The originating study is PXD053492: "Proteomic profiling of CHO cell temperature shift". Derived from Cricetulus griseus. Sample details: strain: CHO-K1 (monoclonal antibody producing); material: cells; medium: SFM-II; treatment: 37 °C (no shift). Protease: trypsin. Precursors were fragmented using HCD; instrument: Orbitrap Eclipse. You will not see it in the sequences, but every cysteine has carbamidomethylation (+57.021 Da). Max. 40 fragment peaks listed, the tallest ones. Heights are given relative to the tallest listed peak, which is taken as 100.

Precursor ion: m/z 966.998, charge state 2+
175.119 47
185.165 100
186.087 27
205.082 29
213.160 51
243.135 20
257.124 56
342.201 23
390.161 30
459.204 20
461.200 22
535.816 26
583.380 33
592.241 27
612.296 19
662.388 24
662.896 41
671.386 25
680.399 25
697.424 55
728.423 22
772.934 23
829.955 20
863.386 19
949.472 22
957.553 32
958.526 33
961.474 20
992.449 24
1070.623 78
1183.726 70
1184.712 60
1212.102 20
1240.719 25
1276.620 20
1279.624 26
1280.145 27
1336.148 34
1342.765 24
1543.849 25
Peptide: KVIEINPYLLGTMAGGAAD
How sure: 0.90
Other possibilities: nothing close
Modified residues: none | Formula: C86H141N21O27S | Theoretical neutral mass: 1932.0026 Da | Share of listed intensity explained: 62% | Bond coverage: 10 of 18 | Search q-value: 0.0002 | From protein: Proteasome subunit beta (Psmb5, G3HRD9) | Residues: 92-110 | Organism: Cricetulus griseus | Neutral mass: 1931.981 Da | Residues whose order the peaks leave open: K1-I5, P7-Y8, G15-A17, A18-D19
Fragment assignments: 185.17 [VI-28 internal], 186.09 [AGG internal], 205.08 [y2], 213.16 [VI internal], 243.14 [IE internal], 257.12 [AGGA internal], 342.20 [VIE internal], 390.16 [y5], 461.20 [y6], 535.82 [b9^2], 583.38 [b5], 592.24 [y7], 662.39 [b12-18^2], 671.39 [b12^2], 680.40 [b6-17], 697.42 [b6], 863.39 [y10], 957.55 [b8], 1070.62 [b9], 1183.73 [b10], 1240.72 [b11], 1543.85 [b14]